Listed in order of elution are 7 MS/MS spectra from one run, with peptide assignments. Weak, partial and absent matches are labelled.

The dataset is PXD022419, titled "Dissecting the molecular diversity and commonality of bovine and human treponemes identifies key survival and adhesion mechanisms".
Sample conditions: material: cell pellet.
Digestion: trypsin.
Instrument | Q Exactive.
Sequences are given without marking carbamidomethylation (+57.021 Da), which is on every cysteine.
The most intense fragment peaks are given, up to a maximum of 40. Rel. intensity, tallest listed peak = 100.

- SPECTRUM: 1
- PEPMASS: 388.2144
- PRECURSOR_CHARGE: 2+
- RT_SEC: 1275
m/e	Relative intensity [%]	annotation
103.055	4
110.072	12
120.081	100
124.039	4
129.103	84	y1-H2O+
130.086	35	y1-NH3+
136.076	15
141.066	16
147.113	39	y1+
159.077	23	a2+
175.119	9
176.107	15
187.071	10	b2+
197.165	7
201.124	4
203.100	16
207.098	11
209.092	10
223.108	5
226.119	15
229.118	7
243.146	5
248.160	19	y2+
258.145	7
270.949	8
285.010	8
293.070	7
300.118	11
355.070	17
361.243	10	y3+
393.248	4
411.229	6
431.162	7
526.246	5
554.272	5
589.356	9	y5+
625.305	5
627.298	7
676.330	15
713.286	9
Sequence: GEEVLTK
Match probability: 65%

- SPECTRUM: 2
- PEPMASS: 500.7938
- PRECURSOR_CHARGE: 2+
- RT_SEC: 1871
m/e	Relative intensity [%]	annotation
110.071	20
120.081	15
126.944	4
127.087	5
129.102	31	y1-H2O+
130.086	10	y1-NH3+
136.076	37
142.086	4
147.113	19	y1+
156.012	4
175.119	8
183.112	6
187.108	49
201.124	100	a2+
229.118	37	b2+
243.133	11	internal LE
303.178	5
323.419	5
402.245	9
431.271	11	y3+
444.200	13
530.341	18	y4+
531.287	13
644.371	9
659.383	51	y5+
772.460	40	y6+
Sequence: DLLEVQRK
Match probability: 95%

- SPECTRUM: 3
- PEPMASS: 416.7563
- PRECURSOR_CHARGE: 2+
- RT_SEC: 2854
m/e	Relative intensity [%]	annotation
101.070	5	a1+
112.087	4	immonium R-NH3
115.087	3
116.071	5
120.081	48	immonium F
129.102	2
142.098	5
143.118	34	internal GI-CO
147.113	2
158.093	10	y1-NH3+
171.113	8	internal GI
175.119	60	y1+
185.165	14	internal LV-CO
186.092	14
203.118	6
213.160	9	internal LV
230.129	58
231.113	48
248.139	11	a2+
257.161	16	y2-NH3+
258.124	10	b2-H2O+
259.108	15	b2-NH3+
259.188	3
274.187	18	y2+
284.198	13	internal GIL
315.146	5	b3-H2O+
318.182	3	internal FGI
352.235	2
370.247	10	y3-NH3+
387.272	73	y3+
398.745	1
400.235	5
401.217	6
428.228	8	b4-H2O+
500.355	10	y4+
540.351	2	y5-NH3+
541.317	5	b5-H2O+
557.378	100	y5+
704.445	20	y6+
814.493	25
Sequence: QFGILVR
Match probability: 90%

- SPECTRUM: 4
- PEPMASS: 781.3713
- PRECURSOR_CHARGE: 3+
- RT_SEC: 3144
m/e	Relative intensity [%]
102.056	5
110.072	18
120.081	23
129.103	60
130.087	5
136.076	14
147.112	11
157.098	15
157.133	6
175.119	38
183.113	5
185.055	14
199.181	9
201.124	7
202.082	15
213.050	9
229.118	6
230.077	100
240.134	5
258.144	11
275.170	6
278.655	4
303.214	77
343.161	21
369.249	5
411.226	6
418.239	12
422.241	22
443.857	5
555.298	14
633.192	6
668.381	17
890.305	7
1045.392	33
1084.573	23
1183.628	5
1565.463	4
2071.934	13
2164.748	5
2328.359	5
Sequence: no reliable match

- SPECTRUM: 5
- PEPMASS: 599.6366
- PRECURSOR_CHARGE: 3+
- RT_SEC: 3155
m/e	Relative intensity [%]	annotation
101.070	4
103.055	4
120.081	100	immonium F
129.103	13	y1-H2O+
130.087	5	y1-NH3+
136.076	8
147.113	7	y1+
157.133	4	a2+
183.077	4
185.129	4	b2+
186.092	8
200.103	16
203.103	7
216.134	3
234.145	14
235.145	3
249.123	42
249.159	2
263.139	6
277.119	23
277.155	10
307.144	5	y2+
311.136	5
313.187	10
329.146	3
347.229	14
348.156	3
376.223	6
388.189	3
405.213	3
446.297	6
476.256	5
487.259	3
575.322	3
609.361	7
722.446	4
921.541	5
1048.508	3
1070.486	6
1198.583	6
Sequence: IAVFETDKGIGMIDCK
Match probability: 60%
Likely also present: FEAQIYVLSK/2 at m/z 599.33, with y2+ 234.145, b2+ 277.119, y3+ 347.229, b3+ 348.156, y4+ 446.297, y5+ 609.361, y6+ 722.446, y8+ 921.541

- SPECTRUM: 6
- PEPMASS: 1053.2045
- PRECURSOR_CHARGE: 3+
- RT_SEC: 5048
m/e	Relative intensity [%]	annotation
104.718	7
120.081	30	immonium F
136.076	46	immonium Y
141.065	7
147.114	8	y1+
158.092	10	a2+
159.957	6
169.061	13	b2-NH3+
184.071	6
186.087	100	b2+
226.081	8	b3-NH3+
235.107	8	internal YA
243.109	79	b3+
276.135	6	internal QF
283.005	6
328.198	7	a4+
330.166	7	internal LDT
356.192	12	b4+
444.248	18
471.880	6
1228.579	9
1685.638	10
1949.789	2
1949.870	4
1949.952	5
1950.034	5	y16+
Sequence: NAGLYALDTAFADINNIEAFRNEVQFIK
Match probability: 60%

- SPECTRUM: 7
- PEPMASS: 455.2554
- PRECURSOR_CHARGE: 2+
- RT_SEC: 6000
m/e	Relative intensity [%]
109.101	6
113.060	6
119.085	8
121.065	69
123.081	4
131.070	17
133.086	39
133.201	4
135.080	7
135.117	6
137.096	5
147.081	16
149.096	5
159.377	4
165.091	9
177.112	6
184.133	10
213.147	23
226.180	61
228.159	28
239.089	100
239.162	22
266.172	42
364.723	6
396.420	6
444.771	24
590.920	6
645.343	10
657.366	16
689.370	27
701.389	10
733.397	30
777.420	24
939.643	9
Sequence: unidentified